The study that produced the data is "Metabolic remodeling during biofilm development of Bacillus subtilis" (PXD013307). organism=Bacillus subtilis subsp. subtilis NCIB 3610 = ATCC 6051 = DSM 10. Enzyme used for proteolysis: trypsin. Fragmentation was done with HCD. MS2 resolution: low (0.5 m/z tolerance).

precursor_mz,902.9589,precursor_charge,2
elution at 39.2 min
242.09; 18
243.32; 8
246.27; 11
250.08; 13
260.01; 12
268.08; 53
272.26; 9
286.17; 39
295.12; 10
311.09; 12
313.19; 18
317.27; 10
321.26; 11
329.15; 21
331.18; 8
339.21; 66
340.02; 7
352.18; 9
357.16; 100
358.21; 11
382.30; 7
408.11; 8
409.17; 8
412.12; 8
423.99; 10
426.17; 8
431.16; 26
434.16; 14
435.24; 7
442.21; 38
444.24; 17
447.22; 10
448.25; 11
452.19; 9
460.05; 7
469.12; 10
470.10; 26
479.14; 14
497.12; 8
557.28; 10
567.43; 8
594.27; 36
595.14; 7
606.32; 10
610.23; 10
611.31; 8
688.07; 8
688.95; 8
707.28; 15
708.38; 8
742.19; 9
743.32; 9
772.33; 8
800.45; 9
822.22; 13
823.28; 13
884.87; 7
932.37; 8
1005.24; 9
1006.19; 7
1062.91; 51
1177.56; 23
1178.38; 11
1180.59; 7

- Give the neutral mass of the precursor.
  The expression (m/z − 1.00728) × 2 evaluates to 1803.903 Da.

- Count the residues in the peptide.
  A total of 18 residues.

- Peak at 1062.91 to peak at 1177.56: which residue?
  The difference is 114.65, which corresponds to aspartate (D), residue mass 115.03.

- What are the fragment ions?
  y2 +VK at 246.27, y3 +A at 317.27, y4 +N at 431.16, y5 +Y at 594.27, y6 +L at 707.28, y10 at 1062.91, y11 +D at 1177.56, b3 +PST at 286.17, b4 +A at 357.16, b5 +I at 470.10, b6 +S at 557.28, b9 +ADG at 800.45, b3-H2O at 268.08, b4-H2O at 339.21, b5-H2O at 452.19, b7-H2O at 610.23, a4 at 329.15, a5 at 442.21, b4 iso1 at 358.21, y5 iso1 at 595.14, y6 iso1 at 708.38, y11 iso1 at 1178.38

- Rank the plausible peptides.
  1) PSTAISADGPSNLYNAVK (0.99)

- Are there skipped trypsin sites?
  It has none.